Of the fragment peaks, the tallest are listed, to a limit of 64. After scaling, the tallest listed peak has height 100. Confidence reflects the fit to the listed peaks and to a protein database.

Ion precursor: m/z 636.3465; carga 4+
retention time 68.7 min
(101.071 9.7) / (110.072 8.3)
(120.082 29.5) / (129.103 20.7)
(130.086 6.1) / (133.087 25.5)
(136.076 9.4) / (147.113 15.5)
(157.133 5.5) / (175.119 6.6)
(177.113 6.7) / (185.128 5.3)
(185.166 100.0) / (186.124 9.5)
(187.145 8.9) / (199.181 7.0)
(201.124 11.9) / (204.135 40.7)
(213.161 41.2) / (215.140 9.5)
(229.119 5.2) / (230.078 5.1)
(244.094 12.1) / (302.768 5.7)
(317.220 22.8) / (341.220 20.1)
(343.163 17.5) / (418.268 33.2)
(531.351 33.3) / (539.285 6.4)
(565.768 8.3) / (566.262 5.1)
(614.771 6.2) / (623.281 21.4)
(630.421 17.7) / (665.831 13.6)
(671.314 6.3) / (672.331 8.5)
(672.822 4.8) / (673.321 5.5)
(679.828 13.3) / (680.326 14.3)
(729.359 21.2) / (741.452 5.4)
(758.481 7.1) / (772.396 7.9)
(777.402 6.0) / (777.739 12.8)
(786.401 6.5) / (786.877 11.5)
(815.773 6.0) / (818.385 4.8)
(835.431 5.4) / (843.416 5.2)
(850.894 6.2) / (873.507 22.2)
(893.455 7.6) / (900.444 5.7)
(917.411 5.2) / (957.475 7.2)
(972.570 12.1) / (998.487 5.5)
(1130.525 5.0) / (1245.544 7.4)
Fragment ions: imm Q (101.071), y(1)-H2O (129.103), y(1)-NH3 (130.086), y(1) (147.113), a(2) (185.166), y(2)-H2O (186.124), internal-IT-CO (187.145), y(4)-NH3 2+ (201.124), y(2) (204.135), b(2) (213.161), internal-IT (215.140), internal-LD (229.119), internal-ND (230.078), internal-DQ (244.094), y(3) (317.220), internal-QVI (341.220), internal-NDI (343.163), y(4) (418.268), y(5) (531.351), y(6) (630.421), b(12) 2+ (729.359), y(7)-NH3 (741.452), y(7) (758.481), y(20) 3+ (777.402), y(20) 3+ 13C (777.739), b(14) 2+ (835.431), y(8) (873.507), y(9) (972.570)
Sequences that fit:
1. VILDC(+57.02)ERDKVNDIVDQVITIGK [0.99]
Modifications: carbamidomethylation on C5; Molecular formula: C109H188N30O37S; Calculated mass: 2541.3472 Da; Mass error: +3.8 ppm; Share of listed intensity explained: 63%; Backbone bonds with an ion: 11 of 21; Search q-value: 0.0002; Stretches of unproven order: V1-I2, L3-D12

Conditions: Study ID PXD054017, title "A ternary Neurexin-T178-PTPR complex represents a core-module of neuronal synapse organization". Organisms in this study: Mus musculus and Rattus norvegicus. Proteins were digested with trypsin. Spectra were acquired by HCD fragmentation.